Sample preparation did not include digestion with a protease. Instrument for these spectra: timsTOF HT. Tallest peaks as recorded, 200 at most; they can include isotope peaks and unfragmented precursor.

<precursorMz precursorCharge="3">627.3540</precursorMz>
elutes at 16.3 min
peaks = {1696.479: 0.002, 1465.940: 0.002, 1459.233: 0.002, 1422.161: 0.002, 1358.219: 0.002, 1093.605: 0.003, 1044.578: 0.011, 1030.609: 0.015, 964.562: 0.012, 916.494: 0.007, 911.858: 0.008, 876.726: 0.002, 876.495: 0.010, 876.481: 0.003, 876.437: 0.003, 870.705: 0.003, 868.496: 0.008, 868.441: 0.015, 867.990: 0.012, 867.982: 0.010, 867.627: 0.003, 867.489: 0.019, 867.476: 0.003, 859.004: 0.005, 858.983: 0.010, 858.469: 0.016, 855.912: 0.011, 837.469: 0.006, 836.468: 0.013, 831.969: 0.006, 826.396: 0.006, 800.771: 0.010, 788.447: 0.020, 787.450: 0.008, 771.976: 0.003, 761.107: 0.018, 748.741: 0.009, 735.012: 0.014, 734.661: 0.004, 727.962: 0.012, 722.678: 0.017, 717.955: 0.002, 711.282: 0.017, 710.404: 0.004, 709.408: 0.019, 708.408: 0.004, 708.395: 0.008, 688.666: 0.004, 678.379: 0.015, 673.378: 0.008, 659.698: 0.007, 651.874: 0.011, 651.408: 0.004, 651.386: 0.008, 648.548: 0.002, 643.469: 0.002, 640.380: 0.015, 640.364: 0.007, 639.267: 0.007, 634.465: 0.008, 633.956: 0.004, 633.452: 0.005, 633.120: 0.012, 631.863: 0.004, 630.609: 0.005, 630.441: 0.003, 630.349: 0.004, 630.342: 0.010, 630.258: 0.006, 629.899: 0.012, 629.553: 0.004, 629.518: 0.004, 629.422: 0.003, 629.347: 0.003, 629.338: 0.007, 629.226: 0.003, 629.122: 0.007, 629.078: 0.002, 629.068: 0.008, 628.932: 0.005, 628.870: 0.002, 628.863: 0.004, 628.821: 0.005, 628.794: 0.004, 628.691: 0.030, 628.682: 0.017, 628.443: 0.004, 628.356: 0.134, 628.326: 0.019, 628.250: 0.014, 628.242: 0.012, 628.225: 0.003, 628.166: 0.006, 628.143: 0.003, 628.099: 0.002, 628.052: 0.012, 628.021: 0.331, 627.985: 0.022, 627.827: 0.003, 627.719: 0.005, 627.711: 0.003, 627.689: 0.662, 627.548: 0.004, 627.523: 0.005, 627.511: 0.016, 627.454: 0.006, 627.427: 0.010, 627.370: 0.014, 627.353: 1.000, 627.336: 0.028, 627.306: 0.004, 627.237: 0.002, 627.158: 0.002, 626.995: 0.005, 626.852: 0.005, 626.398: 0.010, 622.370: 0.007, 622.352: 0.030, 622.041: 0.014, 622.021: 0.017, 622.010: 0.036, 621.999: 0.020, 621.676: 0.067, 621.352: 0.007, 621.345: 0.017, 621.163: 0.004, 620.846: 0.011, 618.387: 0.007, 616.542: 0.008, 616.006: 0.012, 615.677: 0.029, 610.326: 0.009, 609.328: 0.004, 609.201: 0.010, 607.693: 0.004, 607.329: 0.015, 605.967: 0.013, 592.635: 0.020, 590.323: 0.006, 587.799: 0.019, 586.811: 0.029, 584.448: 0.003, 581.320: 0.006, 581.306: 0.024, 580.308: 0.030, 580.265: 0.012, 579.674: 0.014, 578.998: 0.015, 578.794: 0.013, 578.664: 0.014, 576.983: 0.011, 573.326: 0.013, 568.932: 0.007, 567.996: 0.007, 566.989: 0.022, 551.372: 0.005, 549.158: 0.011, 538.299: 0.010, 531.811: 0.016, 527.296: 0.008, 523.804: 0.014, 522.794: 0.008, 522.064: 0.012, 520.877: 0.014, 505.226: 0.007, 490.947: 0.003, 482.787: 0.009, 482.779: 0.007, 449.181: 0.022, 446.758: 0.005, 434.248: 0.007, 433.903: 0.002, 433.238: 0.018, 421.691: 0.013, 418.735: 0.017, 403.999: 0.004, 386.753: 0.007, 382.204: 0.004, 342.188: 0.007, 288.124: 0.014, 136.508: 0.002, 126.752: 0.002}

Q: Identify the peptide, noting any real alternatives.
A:
  QLRELFEKQKFKSAQ (very strong, 99%)

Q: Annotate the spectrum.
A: p^3 627.35, p-NH3^3 621.68, p-NH3^3 isotope 622.01, y5 580.31, b12^2 788.45, b14^2 867.49, y4 433.24, y7^2 418.74, p-H2O^3 621.35, b14-H2O^2 858.47, b5 640.38, y3-NH3 288.12, y7 836.47, y8 964.56, b14^2 isotope 867.99, b8 1044.58, y10^2 620.85, b14-NH3^2 858.98, y9-H2O^2 538.30, y14^2 876.50, b6 787.45, b8^2 522.79, b4 527.30, b14^2 2nd isotope 868.50, y8^2 482.78, y10^2 isotope 621.35, b7 916.49, b13^2 831.97, y7 isotope 837.47, y6 708.41, y9 1093.61

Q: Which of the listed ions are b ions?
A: b4, b5, b6, b7, b8, b12, b13 and b14.